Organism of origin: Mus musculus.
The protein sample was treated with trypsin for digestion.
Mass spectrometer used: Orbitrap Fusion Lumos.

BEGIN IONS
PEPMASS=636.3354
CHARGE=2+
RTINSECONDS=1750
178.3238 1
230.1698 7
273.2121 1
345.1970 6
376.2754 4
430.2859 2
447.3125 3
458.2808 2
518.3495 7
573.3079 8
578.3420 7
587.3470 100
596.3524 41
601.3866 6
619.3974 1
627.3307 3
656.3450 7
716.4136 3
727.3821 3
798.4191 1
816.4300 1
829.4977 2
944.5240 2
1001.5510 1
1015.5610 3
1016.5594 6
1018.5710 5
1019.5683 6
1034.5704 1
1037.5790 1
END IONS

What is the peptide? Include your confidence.
- (tmt)-DIDT(ph)AAK(tmt) - confident, 99%

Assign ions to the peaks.
cleaved tag	230.1698
b(1)	345.1970
y(1)	376.2754
a(2)	430.2859
y(2)	447.3125
b(2)	458.2808
y(3)	518.3495
b(3)	573.3079
parent-H3PO4++	587.3470
y(4)-H3PO4	601.3866
parent-H2O++	627.3307
b(4)-H3PO4	656.3450
y(5)-H3PO4	716.4136
b(5)-H3PO4	727.3821
b(6)-H3PO4	798.4191
y(6)-H3PO4	829.4977

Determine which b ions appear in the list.
b1, b2 and b3.

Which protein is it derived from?
ATP synthase F(0) complex subunit C1, mitochondrial (Atp5mc1, Q9CR84), residues 62 to 68 (other genes whose proteins hold it: 2).